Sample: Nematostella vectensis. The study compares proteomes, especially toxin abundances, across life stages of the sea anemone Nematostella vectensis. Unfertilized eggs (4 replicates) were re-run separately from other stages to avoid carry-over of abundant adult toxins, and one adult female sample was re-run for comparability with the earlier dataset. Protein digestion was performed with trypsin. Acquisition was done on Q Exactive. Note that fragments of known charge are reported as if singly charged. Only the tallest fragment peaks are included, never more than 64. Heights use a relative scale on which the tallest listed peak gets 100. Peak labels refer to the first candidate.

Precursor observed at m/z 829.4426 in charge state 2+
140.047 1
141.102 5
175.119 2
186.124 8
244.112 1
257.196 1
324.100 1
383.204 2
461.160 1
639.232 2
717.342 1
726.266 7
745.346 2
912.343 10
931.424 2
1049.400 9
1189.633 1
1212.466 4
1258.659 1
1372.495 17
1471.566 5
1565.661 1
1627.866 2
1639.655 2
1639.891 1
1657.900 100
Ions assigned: y1 175.12; y3-NH3 383.20; y11 1189.63; b13 1258.66
Assignment: GASPRPSPQPSPVPQR
Assignment confidence: about even, 60%
Observed mass: 1656.871 Da